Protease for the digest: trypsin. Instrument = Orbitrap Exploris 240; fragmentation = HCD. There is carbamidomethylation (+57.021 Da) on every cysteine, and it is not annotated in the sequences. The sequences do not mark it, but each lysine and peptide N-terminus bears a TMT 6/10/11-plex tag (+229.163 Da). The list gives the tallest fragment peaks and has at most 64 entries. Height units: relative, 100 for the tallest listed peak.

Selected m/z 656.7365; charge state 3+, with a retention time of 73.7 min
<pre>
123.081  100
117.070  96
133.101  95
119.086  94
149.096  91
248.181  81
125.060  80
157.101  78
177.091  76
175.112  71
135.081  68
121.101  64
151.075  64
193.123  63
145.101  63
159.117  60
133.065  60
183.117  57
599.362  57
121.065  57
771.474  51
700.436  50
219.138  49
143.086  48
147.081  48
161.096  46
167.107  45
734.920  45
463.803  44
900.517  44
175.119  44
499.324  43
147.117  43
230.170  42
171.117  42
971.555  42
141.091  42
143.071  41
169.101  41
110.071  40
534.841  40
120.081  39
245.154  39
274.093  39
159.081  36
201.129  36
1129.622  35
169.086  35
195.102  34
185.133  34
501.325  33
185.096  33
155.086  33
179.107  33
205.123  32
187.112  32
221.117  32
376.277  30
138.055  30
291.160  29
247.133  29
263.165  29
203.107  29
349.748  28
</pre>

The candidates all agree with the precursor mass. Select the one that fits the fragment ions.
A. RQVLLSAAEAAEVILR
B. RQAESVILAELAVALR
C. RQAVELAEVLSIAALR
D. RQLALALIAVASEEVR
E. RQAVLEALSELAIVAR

A
b and y ions matched in the spectrum: 11 for A, 5 for B, 1 for C, 1 for D and 3 for E.

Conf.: 0.99
Identified fragments:
mz,ion
599.362,b9^2
771.474,y7
700.436,y6
734.920,b12^2
463.803,b6^2
900.517,y8
175.119,y1
499.324,b7^2
230.170,intact tag
971.555,y9
534.841,b8^2
1129.622,y11